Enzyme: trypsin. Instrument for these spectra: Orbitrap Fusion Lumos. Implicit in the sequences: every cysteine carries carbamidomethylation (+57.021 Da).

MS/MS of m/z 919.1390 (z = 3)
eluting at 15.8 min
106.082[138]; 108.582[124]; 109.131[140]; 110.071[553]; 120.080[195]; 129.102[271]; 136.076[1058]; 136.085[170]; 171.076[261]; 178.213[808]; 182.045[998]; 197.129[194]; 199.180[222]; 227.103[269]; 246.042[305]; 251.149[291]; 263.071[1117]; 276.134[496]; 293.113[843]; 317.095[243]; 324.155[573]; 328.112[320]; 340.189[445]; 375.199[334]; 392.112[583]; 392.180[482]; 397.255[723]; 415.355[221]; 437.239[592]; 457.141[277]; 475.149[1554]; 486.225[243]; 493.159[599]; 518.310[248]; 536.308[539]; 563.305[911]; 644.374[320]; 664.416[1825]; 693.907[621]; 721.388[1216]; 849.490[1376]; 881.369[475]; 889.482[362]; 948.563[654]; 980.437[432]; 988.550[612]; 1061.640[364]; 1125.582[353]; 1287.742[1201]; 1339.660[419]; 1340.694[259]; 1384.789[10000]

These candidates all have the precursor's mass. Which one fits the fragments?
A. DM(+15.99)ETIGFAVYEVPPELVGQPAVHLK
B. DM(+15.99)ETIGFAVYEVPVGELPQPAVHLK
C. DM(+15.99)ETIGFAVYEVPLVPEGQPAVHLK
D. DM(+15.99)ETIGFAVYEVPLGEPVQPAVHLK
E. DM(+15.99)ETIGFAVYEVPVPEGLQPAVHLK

DM(+15.99)ETIGFAVYEVPPELVGQPAVHLK, choice A.

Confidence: confident, 99%
Peak assignments:
* 110.071 = imm. H
* 120.080 = imm. F
* 129.102 = y1-H2O
* 136.076 = imm. Y
* 197.129 = int VP
* 227.103 = int PE
* 251.149 = int HL
* 263.071 = b2
* 276.134 = int GFA
* 293.113 = int YE
* 324.155 = int PPE
* 328.112 = b3-CH4SO
* 340.189 = int PEL
* 375.199 = int GFAV
* 392.112 = b3
* 392.180 = int VYE
* 397.255 = y3
* 437.239 = int PPEL
* 475.149 = b4-H2O
* 493.159 = b4
* 518.310 = int PAVHL
* 536.308 = int PPELV
* 644.374 = y12^2
* 664.416 = y6
* 849.490 = y8
* 881.369 = b8
* 948.563 = y9
* 980.437 = b9
* 1061.640 = y10
* 1287.742 = y12
* 1384.789 = y13